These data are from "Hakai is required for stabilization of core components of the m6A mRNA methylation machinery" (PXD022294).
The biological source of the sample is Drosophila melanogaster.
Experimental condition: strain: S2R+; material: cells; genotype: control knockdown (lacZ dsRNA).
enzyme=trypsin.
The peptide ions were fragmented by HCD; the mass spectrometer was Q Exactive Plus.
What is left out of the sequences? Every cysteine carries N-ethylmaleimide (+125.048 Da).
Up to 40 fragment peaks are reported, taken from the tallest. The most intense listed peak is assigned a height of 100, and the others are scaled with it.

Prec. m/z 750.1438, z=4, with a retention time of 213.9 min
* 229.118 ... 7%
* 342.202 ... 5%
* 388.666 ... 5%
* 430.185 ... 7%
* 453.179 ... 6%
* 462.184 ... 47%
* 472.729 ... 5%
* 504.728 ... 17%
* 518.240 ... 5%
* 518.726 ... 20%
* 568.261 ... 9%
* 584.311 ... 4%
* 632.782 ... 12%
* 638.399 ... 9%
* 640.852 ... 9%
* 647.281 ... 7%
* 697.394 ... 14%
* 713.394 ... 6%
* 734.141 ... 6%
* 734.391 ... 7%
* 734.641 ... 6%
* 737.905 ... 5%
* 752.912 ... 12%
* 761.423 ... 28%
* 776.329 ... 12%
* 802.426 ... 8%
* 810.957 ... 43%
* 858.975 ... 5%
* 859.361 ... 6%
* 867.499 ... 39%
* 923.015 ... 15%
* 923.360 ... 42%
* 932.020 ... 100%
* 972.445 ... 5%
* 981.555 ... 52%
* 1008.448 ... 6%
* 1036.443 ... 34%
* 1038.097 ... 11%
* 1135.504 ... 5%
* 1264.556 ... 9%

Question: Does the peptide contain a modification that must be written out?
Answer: Yes: oxidation on M2 and oxidation on M7.

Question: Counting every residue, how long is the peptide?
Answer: Its length is 24 residues.

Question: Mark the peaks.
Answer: [(638.399, "y5+"), (584.311, "y9++"), (640.852, "y10++"), (697.394, "y11++"), (761.423, "y12++"), (810.957, "y13++"), (867.499, "y14++"), (932.020, "y15++"), (981.555, "y16++"), (1038.097, "y17++"), (518.240, "b4+"), (647.281, "b5+"), (776.329, "b6+"), (388.666, "b6++"), (923.360, "b7+"), (462.184, "b7++"), (1036.443, "b8+"), (518.726, "b8++"), (1135.504, "b9+"), (568.261, "b9++"), (1264.556, "b10+"), (632.782, "b10++"), (752.912, "y12-NH3++"), (923.015, "y15-H2O++"), (859.361, "b7-CH4SO+"), (453.179, "b7-H2O++"), (972.445, "b8-CH4SO+"), (1008.448, "a8+"), (734.141, "p-CH4SO++++"), (229.118, "internal-VE"), (342.202, "internal-IVE"), (734.391, "p-CH4SO++++ iso1"), (734.641, "p-CH4SO++++ iso2")]

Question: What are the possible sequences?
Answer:
  DM(+15.99)RVEEM(+15.99)IVELVQLLEERDHLQLK, probable

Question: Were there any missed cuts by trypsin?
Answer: Yes; the enzyme missed 2, after R3 and R18.